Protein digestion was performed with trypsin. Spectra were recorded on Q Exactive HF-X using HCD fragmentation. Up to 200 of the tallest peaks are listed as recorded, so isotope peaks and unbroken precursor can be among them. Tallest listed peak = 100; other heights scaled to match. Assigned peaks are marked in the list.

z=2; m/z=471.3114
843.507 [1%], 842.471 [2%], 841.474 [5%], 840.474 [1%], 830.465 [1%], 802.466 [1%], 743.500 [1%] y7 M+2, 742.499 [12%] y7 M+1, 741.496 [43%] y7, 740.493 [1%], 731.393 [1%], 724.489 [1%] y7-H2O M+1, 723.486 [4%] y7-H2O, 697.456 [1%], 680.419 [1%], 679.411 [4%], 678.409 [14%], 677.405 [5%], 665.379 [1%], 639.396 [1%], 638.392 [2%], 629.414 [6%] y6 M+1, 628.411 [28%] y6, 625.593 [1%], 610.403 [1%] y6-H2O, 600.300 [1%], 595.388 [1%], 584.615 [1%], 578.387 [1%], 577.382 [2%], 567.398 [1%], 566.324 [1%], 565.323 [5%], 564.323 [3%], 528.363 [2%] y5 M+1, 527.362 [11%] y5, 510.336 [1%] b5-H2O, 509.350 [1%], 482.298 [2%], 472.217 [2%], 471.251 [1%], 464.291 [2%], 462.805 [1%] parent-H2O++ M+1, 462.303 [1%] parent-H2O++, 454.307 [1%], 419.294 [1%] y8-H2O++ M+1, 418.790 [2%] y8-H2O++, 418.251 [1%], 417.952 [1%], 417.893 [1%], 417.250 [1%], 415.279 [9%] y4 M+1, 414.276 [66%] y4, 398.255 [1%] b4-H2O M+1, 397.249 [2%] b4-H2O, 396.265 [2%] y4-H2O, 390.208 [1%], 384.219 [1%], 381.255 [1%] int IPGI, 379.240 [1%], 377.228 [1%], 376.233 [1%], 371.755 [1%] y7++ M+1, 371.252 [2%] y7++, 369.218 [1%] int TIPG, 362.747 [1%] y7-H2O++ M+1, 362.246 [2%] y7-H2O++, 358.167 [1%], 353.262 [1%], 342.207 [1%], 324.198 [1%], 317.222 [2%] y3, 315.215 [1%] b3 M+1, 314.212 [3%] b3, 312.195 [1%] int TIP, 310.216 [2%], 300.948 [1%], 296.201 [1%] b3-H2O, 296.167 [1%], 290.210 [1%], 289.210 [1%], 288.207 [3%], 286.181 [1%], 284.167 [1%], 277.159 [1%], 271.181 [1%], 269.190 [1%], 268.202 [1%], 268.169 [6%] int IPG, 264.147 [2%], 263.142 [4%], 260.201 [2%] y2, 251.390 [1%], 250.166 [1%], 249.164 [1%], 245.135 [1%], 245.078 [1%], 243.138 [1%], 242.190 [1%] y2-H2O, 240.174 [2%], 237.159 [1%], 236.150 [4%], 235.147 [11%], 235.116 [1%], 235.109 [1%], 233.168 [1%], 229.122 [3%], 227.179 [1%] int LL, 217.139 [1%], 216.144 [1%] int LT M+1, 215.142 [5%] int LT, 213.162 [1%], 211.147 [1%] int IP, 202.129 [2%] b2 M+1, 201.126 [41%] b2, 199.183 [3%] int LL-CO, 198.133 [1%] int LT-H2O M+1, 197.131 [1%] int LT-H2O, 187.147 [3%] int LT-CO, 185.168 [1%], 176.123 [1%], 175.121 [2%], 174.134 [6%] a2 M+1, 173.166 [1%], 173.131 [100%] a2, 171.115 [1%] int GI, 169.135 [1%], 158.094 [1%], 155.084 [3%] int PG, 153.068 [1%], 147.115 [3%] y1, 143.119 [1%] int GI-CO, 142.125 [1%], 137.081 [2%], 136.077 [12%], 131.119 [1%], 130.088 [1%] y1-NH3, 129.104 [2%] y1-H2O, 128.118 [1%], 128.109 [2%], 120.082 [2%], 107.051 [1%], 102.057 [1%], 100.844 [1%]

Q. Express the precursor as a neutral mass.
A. In daltons, 940.608, from (m/z − 1.00728) × 2.

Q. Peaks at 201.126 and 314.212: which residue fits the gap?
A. Spacing 113.086 -> leucine or isoleucine (L/I), residue mass 113.084.

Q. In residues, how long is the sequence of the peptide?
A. 9 residues.

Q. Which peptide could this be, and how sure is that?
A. SLLTIPGIK
Estimated probability: 0.99

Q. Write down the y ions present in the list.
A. y1, y2, y3, y4, y5, y6 and y7.

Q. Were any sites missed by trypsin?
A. No, none.

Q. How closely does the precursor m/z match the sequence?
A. Computed m/z 471.3051, giving +13.3 ppm error.

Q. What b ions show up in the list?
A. b2 and b3.